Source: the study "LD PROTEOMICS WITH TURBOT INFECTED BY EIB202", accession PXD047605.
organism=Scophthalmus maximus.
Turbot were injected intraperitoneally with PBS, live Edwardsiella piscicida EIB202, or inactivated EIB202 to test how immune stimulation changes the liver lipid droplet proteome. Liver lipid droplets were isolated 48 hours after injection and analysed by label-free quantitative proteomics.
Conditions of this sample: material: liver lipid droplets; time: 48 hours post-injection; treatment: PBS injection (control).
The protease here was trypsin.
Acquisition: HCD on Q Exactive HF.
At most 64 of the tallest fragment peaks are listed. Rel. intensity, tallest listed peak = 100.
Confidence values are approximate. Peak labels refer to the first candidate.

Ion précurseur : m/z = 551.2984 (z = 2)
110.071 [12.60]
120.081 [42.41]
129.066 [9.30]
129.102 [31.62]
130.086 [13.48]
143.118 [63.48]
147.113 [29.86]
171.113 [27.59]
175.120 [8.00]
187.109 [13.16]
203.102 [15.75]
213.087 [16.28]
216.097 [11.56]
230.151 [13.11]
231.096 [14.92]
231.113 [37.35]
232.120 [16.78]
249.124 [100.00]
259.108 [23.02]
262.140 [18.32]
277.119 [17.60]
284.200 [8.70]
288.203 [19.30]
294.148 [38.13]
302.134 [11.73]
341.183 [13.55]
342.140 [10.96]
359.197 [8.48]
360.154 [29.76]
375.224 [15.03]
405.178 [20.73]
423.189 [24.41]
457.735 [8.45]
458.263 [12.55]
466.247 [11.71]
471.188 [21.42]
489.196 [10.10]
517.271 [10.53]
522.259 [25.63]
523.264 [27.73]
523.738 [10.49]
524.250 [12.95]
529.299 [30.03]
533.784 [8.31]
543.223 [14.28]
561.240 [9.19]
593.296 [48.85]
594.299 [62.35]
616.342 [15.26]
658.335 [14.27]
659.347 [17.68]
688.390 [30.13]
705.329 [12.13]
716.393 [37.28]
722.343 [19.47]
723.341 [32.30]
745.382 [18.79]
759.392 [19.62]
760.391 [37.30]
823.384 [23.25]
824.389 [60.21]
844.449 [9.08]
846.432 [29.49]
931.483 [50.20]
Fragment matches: 147.113 y1 +K; 262.140 y2 +D; 375.224 y3 +L; 716.393 y6 +NQV; 844.449 y7 +Q; 931.483 y8 +S; 466.247 y8^2; 171.113 b2 +GL; 129.102 y1-18; 130.086 y1-17; 457.735 y8-17^2; 143.118 a2; 230.151 a3
Proposed peptide: GLSQNQVLDK
Confidence in the match: near certain
Other possibilities: -
Elemental formula: C46H80N14O17
Error: -0.3 ppm
Share of listed intensity explained: 22%
Observed mass: 1100.582 Da
Stretches of unproven order: G1-L2, N5-V7
Probably co-isolated: EFTEAVEM[+15.9949]K (2+), giving 277.119 b2; 294.148 y2; 423.189 y3; 522.259 y4; 593.296 y5; 722.343 y6; 823.384 y7